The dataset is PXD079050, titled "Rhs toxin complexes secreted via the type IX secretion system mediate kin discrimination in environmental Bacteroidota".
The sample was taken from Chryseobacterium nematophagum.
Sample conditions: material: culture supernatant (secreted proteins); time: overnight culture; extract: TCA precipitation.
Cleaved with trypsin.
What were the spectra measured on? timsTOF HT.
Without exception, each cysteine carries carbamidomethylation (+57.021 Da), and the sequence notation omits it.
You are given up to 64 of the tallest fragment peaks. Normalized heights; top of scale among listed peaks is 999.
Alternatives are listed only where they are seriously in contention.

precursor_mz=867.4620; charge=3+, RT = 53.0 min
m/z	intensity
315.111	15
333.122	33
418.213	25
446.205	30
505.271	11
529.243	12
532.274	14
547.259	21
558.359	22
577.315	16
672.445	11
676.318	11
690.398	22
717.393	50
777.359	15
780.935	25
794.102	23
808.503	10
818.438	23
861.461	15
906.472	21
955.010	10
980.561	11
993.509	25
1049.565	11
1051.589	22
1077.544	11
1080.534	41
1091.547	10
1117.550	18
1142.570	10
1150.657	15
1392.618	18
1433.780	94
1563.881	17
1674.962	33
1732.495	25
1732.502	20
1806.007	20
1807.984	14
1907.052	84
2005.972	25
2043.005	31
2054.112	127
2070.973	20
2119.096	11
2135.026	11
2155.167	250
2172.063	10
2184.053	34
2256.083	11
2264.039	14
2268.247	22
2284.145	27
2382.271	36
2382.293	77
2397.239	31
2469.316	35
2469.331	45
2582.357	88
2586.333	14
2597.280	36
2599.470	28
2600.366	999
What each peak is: y6 558.359, y8 808.503, y10 980.561, y11 1051.589, y12 1150.657, y15 1433.780, y15++ 717.393, y17 1674.962, y18 1806.007, y19 1907.052, y20 2054.112, y21 2155.167, y22 2268.247, y23 2382.293, y24 2469.316, b3 333.122, b4 446.205, b5 547.259, b19 2043.005, b22 2284.145, b22++ 1142.570, b23 2397.239, b3-H2O 315.111, b5-H2O 529.243, b6-H2O 676.318, b7-H2O 777.359, a4 418.213, p-H2O+++ 861.461, p 2600.366
Best match: MSNITFTMIKPDAVADGHIGAILGK
Estimated confidence: 0.99
Molecular formula: C115H190N30O34S2; Theoretical neutral mass: 2599.3502 Da; Mass error: +5.4 ppm; Bonds covered: 16 of 24; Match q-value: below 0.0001; From protein: Nucleoside diphosphate kinase (ndk, A0A3M7TFE8); Location: 1-25; Protein's organism: Chryseobacterium nematophagum; Order not fixed by the main ion series: I9-K10, P11-A13, D16-G17, H18-I19, G20-I22, G24-K25